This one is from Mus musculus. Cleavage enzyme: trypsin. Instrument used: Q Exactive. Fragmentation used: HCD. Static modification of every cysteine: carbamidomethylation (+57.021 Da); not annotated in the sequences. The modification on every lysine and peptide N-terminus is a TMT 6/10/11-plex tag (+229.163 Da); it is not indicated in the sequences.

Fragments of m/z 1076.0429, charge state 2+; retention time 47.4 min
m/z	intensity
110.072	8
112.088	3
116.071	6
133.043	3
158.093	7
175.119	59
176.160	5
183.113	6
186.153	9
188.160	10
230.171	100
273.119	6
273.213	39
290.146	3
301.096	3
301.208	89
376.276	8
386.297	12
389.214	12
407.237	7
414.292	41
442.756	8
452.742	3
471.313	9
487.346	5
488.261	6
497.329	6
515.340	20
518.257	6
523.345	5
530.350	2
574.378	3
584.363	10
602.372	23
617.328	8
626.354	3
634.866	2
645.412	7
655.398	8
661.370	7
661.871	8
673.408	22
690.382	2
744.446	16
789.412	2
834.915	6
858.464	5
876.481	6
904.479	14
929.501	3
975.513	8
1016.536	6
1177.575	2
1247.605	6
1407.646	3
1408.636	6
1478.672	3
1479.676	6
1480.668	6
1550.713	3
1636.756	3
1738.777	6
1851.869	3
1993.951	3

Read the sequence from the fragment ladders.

The precursor's neutral mass is 2150.071 Da, given m/z 1076.0429 and charge 2+.

In the y series, reading runs from the C-terminus and begins at water plus a proton (19.018):
y1 175.119: +156.101 = R
y2 290.146: +115.027 = D
y3 389.214: +99.068 = V
y4 518.257: +129.043 = E
y5 617.328: +99.071 = V
y7 858.464: +241.136 = a gap, perhaps L/I + Q
y8 929.501: +71.037 = A
y9 1016.536: +87.035 = S
y11 1247.605: +231.069 = a gap, perhaps A + C(+57.02)
y12 1407.646: +160.041 = C(+57.02)
y13 1478.672: +71.026 = A
y15 1636.756: +158.084 = a gap, perhaps A + S, or G + T
From the last y ion to the intact peptide (MH+): 514.32 = a gap, perhaps E + R, or V + W, after taking off the terminal +229.16

Reading from the N-terminal end, the b series starts at a proton (1.007):
b1 301.208: +300.201 = A with the terminal +229.16
b2 414.292: +113.084 = L/I
b3 515.340: +101.048 = T
b4 602.372: +87.032 = S
b5 673.408: +71.036 = A
b6 744.446: +71.038 = A
b7 904.479: +160.033 = C(+57.02)
b8 975.513: +71.034 = A

The complement of y 1016.536 lies 160.04 from b 975.513: C(+57.02)

From these steps alone: ALTSAACACSA[241.136 Da]VEVDR. L stands for leucine or isoleucine, which have the same mass.

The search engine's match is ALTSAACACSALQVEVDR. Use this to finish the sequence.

241.136 = LQ (calculated 241.143)
Calculated mass 2150.066 Da; observed 2150.071 Da.

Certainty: 0.99
Ions assigned: 112.088 = imm(R-NH3), 133.043 = imm(C(cam)), 158.093 = y1-NH3, 175.119 = y1, 230.171 = cleaved tag, 273.119 = y2-NH3, 273.213 = a1, 290.146 = y2, 301.208 = b1, 386.297 = a2, 389.214 = y3, 414.292 = b2, 487.346 = a3, 497.329 = b3-H2O, 515.340 = b3, 518.257 = y4, 574.378 = a4, 584.363 = b4-H2O, 602.372 = b4, 617.328 = y5, 645.412 = a5, 655.398 = b5-H2O, 673.408 = b5, 744.446 = b6, 858.464 = y7, 876.481 = a7, 904.479 = b7, 929.501 = y8, 975.513 = b8, 1016.536 = y9, 1247.605 = y11, 1407.646 = y12, 1478.672 = y13, 1636.756 = y15